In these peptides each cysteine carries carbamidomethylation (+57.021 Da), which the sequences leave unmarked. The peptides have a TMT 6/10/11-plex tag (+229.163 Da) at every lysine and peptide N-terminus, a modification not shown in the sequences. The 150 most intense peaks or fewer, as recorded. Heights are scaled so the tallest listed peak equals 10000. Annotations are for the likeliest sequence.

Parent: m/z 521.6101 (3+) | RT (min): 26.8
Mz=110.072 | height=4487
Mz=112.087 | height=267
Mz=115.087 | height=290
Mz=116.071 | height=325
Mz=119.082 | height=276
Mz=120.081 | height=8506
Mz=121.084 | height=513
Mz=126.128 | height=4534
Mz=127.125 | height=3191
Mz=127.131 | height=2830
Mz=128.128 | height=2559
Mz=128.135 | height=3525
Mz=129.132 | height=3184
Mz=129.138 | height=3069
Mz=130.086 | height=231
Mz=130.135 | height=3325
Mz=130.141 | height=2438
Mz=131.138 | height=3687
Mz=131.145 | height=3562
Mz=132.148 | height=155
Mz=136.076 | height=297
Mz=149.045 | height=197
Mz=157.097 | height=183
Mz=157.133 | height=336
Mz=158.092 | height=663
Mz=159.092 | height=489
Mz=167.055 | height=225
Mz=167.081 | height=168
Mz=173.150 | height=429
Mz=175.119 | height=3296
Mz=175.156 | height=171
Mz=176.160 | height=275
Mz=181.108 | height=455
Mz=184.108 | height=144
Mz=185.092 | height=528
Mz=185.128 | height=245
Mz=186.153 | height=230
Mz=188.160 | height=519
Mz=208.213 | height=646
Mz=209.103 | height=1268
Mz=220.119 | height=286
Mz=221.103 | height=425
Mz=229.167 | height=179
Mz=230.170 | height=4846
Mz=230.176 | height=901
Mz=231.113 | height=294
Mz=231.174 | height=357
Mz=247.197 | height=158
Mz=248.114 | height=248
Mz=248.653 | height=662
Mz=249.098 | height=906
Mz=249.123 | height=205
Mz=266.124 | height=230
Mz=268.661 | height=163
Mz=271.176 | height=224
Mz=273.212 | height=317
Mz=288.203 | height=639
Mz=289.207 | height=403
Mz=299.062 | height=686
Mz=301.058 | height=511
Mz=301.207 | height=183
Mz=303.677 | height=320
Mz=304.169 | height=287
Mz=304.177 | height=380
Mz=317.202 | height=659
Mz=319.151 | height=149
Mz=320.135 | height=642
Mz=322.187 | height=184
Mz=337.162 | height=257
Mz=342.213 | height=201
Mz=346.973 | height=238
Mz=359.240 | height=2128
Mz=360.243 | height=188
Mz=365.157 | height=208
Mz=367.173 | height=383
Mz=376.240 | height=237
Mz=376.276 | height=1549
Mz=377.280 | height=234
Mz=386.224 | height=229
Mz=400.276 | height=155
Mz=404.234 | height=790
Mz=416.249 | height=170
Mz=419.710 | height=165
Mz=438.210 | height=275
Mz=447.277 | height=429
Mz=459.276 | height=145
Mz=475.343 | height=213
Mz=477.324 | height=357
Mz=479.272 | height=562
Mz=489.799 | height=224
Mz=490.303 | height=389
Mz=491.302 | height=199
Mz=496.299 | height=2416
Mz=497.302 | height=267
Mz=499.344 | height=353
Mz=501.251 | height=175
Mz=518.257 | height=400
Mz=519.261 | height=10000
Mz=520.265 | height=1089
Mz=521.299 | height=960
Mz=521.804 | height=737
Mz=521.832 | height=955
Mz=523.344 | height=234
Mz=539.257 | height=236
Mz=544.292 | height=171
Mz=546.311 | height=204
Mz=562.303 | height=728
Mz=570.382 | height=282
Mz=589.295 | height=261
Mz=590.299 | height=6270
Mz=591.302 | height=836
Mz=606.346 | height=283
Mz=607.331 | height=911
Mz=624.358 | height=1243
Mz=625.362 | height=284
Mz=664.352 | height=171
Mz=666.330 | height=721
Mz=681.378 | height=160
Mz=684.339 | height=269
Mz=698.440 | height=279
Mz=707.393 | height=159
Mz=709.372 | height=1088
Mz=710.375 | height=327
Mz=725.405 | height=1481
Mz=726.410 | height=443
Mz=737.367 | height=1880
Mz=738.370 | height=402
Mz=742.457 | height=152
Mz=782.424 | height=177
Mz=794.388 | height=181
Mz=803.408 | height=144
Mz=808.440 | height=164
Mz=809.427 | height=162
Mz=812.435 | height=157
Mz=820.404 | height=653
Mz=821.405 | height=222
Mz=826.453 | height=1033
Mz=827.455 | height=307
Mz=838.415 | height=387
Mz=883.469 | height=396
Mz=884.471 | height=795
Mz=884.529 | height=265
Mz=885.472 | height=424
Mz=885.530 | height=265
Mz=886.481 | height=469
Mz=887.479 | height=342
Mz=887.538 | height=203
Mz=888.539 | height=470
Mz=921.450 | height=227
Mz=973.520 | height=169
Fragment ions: 110.072 is immonium H, 112.087 is immonium R-NH3, 120.081 is immonium F, 121.084 is immonium F M+1, 126.128 is tag reporter, 127.125 is tag reporter, 127.131 is tag reporter, 128.128 is tag reporter, 128.135 is tag reporter, 129.132 is tag reporter, 129.138 is tag reporter, 130.135 is tag reporter, 130.141 is tag reporter, 131.138 is tag reporter, 131.145 is tag reporter, 132.148 is tag reporter M+1, 157.133 is int. AL-CO, 158.092 is y1-NH3, 175.119 is y1, 181.108 is int. HA-CO, 185.128 is int. AL, 209.103 is int. HA, 230.170 is whole tag, 231.113 is int. FT-H2O, 231.174 is whole tag M+1, 248.653 is y4++, 249.123 is int. FT, 266.124 is int. QH, 271.176 is y2-NH3, 288.203 is y2, 304.169 is y5-NH3++, 317.202 is b1, 322.187 is int. HAL, 337.162 is int. QHA, 342.213 is y3-NH3, 359.240 is y3, 360.243 is y3 M+1, 367.173 is int. TQH, 376.240 is a2, 386.224 is b2-H2O, 404.234 is b2, 438.210 is int. TQHA, 479.272 is y4-NH3, 496.299 is y4, 497.302 is y4 M+1, 501.251 is b3-H2O, 519.261 is b3, 520.265 is b3 M+1, 562.303 is a4, 590.299 is b4, 591.302 is b4 M+1, 607.331 is y5-NH3, 624.358 is y5, 625.362 is y5 M+1, 707.393 is y6-H2O, 709.372 is a5, 710.375 is a5 M+1, 725.405 is y6, 726.410 is y6 M+1, 737.367 is b5, 738.370 is b5 M+1, 808.440 is y7-H2O, 809.427 is y7-NH3, 820.404 is b6-H2O, 821.405 is b6-H2O M+1, 826.453 is y7, 827.455 is y7 M+1, 838.415 is b6, 921.450 is b7-H2O, 973.520 is y8
Peptide: SSDAFTTQHALR (confidence 0.99)
Mods: only the fixed ones
Theoretical neutral mass: 1561.8052 Da
Bonds covered: 11 of 11
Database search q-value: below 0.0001
From protein: Chromosome-associated kinesin KIF4A (KIF4A, O95239)
Protein positions: 507-518

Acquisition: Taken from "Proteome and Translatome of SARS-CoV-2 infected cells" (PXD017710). The sample under study is from Homo sapiens. The sample: run type: fraction series; material: cells; fraction: 7. The peptides result from digestion with trypsin. Spectra were acquired by HCD fragmentation; the instrument was Q Exactive HF.